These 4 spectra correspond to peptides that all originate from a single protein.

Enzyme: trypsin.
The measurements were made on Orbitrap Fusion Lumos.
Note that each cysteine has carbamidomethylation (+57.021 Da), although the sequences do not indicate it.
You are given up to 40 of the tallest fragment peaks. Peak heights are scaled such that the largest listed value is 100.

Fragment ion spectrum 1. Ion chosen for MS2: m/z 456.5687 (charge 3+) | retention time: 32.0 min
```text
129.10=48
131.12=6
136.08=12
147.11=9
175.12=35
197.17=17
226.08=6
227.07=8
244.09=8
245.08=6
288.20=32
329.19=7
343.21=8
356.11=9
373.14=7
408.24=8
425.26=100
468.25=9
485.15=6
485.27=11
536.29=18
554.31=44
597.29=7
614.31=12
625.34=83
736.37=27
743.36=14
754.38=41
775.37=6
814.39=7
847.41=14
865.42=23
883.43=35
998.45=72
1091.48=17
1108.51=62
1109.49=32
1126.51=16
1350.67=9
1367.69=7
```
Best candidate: KIQDEEAEHIR (very high)
Labelled peaks:
175.12 → y1
227.07 → internal DE-H2O
244.09 → internal QD
245.08 → internal DE
288.20 → y2
373.14 → internal QDE
408.24 → y3-NH3
425.26 → y3
468.25 → b4-NH3
485.27 → b4
536.29 → y4-H2O
554.31 → y4
597.29 → b10++
614.31 → b5
625.34 → y5
736.37 → y6-H2O
743.36 → b6
754.38 → y6
814.39 → b7
865.42 → y7-H2O
883.43 → y7
998.45 → y8
1108.51 → y9-H2O
1109.49 → y9-NH3
1126.51 → y9
1367.69 → parent

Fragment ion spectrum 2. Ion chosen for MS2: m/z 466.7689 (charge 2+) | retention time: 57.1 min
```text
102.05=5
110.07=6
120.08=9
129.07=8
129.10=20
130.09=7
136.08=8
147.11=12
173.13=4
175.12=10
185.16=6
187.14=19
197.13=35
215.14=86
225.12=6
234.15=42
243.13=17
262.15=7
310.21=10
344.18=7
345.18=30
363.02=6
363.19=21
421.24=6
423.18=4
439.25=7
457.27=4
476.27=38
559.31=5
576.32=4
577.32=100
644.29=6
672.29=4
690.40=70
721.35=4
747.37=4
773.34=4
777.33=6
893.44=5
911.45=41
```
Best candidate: EIITLESK (very high)
Labelled peaks:
102.05 → a1
129.10 → y1-H2O
130.09 → y1-NH3
147.11 → y1
215.14 → a2
225.12 → b2-H2O
234.15 → y2
243.13 → b2
344.18 → internal TLE
345.18 → y3-H2O
363.19 → y3
439.25 → b4-H2O
457.27 → b4
476.27 → y4
559.31 → y5-H2O
577.32 → y5
690.40 → y6

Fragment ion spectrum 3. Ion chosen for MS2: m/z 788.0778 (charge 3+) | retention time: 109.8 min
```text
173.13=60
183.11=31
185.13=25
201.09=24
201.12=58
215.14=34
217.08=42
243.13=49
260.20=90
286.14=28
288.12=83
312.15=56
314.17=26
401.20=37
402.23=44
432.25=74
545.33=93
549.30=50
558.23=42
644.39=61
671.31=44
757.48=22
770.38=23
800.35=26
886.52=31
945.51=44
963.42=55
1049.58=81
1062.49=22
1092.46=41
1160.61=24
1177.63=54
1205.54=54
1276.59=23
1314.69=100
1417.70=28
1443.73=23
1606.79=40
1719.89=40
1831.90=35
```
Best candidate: LSEALELYEHQYEIVLGDLK (very high)
Labelled peaks:
173.13 → a2
183.11 → b2-H2O
185.13 → internal AL
201.09 → internal EA
201.12 → b2
215.14 → internal LE-CO
217.08 → internal SE
243.13 → internal LE
260.20 → y2
286.14 → internal LGD
288.12 → internal SEA
312.15 → b3-H2O
314.17 → internal EAL
401.20 → b4
432.25 → y4
545.33 → y5
558.23 → internal YEHQ
644.39 → y6
757.48 → y7
886.52 → y8
1049.58 → y9
1160.61 → y10-NH3
1177.63 → y10
1314.69 → y11
1443.73 → y12
1606.79 → y13
1719.89 → y14
1831.90 → y15-NH3

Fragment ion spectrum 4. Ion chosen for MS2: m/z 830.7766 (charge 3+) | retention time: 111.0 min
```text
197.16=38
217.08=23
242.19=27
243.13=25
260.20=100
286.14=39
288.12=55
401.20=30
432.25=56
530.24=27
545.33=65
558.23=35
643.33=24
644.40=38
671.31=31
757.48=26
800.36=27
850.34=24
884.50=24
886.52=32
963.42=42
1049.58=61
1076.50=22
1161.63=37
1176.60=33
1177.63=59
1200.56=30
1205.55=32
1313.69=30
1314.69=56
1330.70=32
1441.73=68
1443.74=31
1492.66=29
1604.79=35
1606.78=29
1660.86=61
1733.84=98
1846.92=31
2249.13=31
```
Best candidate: KLSEALELYEHQYEIVLGDLK (very high)
Labelled peaks:
217.08 → internal SE
242.19 → b2
243.13 → internal LE
260.20 → y2
286.14 → internal LGD
288.12 → internal SEA
401.20 → internal LSEA
432.25 → y4
545.33 → y5
558.23 → internal YEHQ
644.40 → y6
757.48 → y7
884.50 → b8
886.52 → y8
1049.58 → y9
1176.60 → b10
1177.63 → y10
1314.69 → y11
1441.73 → b12
1443.74 → y12
1604.79 → b13
1733.84 → b14
1846.92 → b15
2249.13 → y19

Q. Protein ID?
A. Uncharacterized protein (g.16850, A0A1B6FCE2, Cuerna arida).

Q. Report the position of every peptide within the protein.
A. KIQDEEAEHIR (106-116), KLSEALELYEHQYEIVLGDLK (123-143), LSEALELYEHQYEIVLGDLK (124-143), EIITLESK (195-202).

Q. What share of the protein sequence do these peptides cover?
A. They cover 40 of 315 residues (13%).